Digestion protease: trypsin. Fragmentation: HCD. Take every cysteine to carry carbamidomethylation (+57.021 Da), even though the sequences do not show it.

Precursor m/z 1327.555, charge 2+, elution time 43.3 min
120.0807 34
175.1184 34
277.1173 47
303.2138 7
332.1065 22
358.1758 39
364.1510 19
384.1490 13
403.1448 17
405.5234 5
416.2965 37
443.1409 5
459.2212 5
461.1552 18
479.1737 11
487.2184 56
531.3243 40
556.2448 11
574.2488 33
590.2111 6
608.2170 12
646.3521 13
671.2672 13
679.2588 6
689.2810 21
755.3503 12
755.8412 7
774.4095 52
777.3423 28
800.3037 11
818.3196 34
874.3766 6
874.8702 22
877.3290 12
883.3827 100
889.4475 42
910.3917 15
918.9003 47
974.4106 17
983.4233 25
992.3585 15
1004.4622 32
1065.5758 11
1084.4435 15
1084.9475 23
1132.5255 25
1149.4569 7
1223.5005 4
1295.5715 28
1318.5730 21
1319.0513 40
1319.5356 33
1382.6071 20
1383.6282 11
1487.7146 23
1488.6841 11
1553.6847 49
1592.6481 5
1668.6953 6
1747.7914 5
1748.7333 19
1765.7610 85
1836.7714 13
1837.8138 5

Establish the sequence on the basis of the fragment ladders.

The precursor at m/z 1327.555 with charge 2+ has a neutral mass of 2653.095 Da.

From a start of water plus a proton (19.018), the y ions read from the C-terminal end:
y1 175.1184: +156.1006 = R
y2 303.2138: +128.0954 = K
y3 416.2965: +113.0827 = L/I
y4 531.3243: +115.0278 = D
y5 646.3521: +115.0278 = D
y6 774.4095: +128.0574 = Q
y7 889.4475: +115.0380 = D
y8 1004.4622: +115.0147 = D
y9 1132.5255: +128.0633 = Q
y10 1295.5715: +163.0460 = Y
y11 1382.6071: +87.0356 = S
y13 1553.6847: +171.0776 = a gap that fits G + N (order open)
y14 1668.6953: +115.0106 = D
y15 1765.7610: +97.0657 = P
The whole peptide (MH+) lies 888.34 above the last y ion, matching a stretch that the mass alone does not identify

b-ion ladder, read starting at the N-terminus, from a single proton (1.007):
b? 358.1758: +357.1685 = a stretch that the mass alone does not identify
b? 487.2184: +129.0426 = E
b? 574.2488: +87.0304 = S
b? 689.2810: +115.0322 = D
b? 818.3196: +129.0386 = E

From b 818.3196, y 1765.7610 and the neutral mass: 71.03 = A

These steps get as far as (357.1685 Da)ESDEAPD(171.0776 Da)SYQDDQDDLKR, leaving the gaps open. Each L may be isoleucine.

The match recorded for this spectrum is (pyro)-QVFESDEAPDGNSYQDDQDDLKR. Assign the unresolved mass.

(pyro)-QVF accounts for the 357.1685 gap (calc. 357.169).
GN accounts for the 171.0776 gap (calc. 171.064).
Total: 2653.105 Da calculated, 2653.095 Da from the precursor.

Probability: 0.99
Peak labels: 120.0807 [immonium F] | 175.1184 [y1] | 277.1173 [int. FE] | 303.2138 [y2] | 332.1065 [int. ESD] | 358.1758 [b3] | 364.1510 [int. FES] | 384.1490 [int. PDGN] | 403.1448 [int. SDEA] | 416.2965 [y3] | 459.2212 [a4] | 479.1737 [int. FESD] | 487.2184 [b4] | 531.3243 [y4] | 556.2448 [b5-H2O] | 574.2488 [b5] | 646.3521 [y5] | 671.2672 [b6-H2O] | 689.2810 [b6] | 774.4095 [y6] | 777.3423 [y13++] | 800.3037 [b7-H2O] | 818.3196 [b7] | 874.3766 [y15-H2O++] | 874.8702 [y15-NH3++] | 883.3827 [y15++] | 889.4475 [y7] | 910.3917 [y16-NH3++] | 918.9003 [y16++] | 974.4106 [y17-H2O++] | 983.4233 [y17++] | 1004.4622 [y8] | 1084.4435 [y19++] | 1084.9475 [y19++ isotope] | 1132.5255 [y9] | 1295.5715 [y10] | 1319.0513 [parent-NH3++] | 1382.6071 [y11] | 1553.6847 [y13] | 1668.6953 [y14] | 1748.7333 [y15-NH3] | 1765.7610 [y15]